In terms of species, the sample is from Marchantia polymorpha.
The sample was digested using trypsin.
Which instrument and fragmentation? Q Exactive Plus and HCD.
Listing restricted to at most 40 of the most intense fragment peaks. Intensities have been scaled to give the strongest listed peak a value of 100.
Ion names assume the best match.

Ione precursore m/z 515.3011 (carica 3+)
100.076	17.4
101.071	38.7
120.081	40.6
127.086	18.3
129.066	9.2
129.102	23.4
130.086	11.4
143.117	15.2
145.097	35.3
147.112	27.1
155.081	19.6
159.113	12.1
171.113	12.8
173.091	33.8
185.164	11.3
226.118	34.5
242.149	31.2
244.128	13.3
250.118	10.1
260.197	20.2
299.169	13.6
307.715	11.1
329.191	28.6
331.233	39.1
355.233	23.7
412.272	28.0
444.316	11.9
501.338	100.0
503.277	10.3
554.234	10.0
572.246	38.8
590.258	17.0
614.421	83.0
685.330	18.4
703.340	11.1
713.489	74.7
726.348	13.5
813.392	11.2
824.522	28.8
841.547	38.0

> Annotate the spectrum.
147.112 y1+ +K
260.197 y2+ +L
331.233 y3+ +A
444.316 y4+ +I
501.338 y5+ +G
614.421 y6+ +I
307.715 y6++
713.489 y7+ +V
841.547 y8+ +Q
173.091 b2+ +AT
244.128 b3+ +A
590.258 b7+
703.340 b8+ +I
129.102 y1-H2O+
130.086 y1-NH3+
824.522 y8-NH3+
155.081 b2-H2O+
226.118 b3-H2O+
572.246 b7-H2O+
685.330 b8-H2O+
813.392 b9-H2O+
145.097 a2+
143.117 internal GI-CO
171.113 internal GI
242.149 internal IQ
299.169 internal GIQ
355.233 internal IGIA
101.071 immonium Q

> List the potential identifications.
  ATAMGTGIQVIGIALK 99%

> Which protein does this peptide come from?
Phthiocerol/phthiodiolone dimycocerosyl transferase C-terminal domain-containing protein (AXG93_1080s1000, A0A176W3S9), residues 18 to 33.

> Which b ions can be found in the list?
b2, b3, b7 and b8.

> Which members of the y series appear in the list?
y1, y2, y3, y4, y5, y6, y7 and y8.

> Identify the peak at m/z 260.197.
Assignment for m/z 260.197: y2+, i.e. the last 2 residues (LK), charge 1+.